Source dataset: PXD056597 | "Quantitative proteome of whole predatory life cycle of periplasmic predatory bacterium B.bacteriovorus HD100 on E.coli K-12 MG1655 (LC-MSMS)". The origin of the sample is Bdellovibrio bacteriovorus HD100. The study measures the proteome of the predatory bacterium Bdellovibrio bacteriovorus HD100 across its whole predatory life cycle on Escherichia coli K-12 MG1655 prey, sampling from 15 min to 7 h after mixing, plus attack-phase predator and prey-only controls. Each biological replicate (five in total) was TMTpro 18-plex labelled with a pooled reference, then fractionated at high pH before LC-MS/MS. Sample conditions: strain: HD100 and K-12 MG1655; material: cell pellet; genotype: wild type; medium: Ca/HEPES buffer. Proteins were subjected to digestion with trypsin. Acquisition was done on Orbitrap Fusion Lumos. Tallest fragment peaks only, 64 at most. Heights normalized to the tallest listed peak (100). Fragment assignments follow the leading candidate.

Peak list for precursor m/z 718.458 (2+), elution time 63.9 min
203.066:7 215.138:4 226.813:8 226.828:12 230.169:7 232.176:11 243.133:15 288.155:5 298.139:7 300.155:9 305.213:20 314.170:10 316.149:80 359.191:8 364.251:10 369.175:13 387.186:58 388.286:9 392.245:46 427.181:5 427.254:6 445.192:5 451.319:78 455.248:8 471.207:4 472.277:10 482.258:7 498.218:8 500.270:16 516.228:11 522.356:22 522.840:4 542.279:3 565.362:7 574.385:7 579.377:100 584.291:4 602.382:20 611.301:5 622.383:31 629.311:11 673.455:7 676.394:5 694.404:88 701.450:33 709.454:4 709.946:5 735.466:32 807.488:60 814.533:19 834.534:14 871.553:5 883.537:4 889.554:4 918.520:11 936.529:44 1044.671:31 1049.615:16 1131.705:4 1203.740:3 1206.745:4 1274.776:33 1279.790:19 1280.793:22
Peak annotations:
y1 +K[+304.2071] 451.319
y2 +N 565.362
y3 +G 622.383
y4 +L 735.466
y5 +V 834.534
y7 +PL 1044.671
y7++ 522.840
b1 +[+304.2071]-S 392.245
b3 +PL 602.382
b4 +V 701.450
b5 +L 814.533
b6 +G 871.553
a1 364.251
a3 574.385
a4 673.455
parent-H2O++ 709.454
parent-NH3++ 709.946
whole tag 305.213
Candidate: [+304.2071]-SPLVLGNK[+304.2071], 99%
Modified residues: a TMTpro tag on the N-terminus and a TMTpro tag on K8
Formula: C53[13C]14H116N12[15N]4O17
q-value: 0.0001
Protein: Molybdopterin oxidoreductase (Bd1609, Q6MML8)
Organism: Bdellovibrio bacteriovorus